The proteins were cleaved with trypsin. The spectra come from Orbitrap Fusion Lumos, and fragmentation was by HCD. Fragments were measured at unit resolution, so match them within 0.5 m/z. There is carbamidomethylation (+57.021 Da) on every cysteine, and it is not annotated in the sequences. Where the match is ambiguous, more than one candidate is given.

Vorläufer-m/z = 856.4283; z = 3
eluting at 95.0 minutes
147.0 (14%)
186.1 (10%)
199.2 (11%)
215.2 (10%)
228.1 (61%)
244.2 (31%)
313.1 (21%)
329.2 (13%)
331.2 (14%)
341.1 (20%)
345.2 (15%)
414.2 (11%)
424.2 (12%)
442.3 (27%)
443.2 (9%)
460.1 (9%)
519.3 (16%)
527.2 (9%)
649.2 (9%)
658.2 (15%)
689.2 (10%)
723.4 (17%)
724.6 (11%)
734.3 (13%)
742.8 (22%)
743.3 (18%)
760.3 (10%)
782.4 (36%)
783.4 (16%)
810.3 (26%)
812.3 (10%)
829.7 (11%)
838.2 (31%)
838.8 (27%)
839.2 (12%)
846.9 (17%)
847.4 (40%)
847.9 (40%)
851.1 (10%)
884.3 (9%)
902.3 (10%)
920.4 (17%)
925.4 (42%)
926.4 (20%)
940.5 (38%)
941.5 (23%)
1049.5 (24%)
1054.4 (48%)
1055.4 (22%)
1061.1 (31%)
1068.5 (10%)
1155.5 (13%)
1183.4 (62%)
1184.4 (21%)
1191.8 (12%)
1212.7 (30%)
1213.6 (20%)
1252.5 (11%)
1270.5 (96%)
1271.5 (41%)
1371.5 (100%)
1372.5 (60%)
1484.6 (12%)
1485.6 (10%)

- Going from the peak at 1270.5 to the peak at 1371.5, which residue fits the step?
  The spacing of 101.0 matches threonine (T), whose residue mass is 101.0.

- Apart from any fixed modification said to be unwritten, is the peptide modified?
  No modification to report.

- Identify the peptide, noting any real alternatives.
  LNRCAIKGGLLTSEEDSGFSTSPK
Certainty: 99%

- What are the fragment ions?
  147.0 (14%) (y1)
186.1 (10%) (?)
199.2 (11%) (?)
215.2 (10%) (?)
228.1 (61%) (b2)
244.2 (31%) (y2)
313.1 (21%) (y3-H2O)
329.2 (13%) (?)
331.2 (14%) (y3)
341.1 (20%) (?)
345.2 (15%) (?)
414.2 (11%) (y4-H2O)
424.2 (12%) (?)
442.3 (27%) (?)
443.2 (9%) (?)
460.1 (9%) (?)
519.3 (16%) (y5)
527.2 (9%) (b4-NH3)
649.2 (9%) (?)
658.2 (15%) (?)
689.2 (10%) (?)
723.4 (17%) (y7)
724.6 (11%) (?)
734.3 (13%) (?)
742.8 (22%) (y14 2+)
743.3 (18%) (?)
760.3 (10%) (?)
782.4 (36%) (?)
783.4 (16%) (?)
810.3 (26%) (y8)
812.3 (10%) (?)
829.7 (11%) (?)
838.2 (31%) (?)
838.8 (27%) (?)
839.2 (12%) (?)
846.9 (17%) (?)
847.4 (40%) (y17-H2O 2+)
847.9 (40%) (?)
851.1 (10%) (?)
884.3 (9%) (?)
902.3 (10%) (?)
920.4 (17%) (y18 2+)
925.4 (42%) (y9)
926.4 (20%) (y9 isotope)
940.5 (38%) (?)
941.5 (23%) (?)
1049.5 (24%) (?)
1054.4 (48%) (y10)
1055.4 (22%) (y10 isotope)
1061.1 (31%) (?)
1068.5 (10%) (b20 2+)
1155.5 (13%) (?)
1183.4 (62%) (y11)
1184.4 (21%) (y11 isotope)
1191.8 (12%) (?)
1212.7 (30%) (?)
1213.6 (20%) (?)
1252.5 (11%) (y12-H2O)
1270.5 (96%) (y12)
1271.5 (41%) (y12 isotope)
1371.5 (100%) (y13)
1372.5 (60%) (y13 isotope)
1484.6 (12%) (y14)
1485.6 (10%) (y14 isotope)

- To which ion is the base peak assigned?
  m/z 1371.5 = y13; the last 13 residues (TSEEDSGFSTSPK), charge 1+.

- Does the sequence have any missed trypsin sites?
  The number of missed sites is 2: after R3 and K7.

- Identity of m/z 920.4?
  Ion: y18 2+. m/z: 920.4. Corresponds to the last 18 residues (KGGLLTSEEDSGFSTSPK), charge 2+.

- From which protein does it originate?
  Zinc finger protein 148 (Znf148, Q61624), residues 285 to 308 (shared; other genes: 1).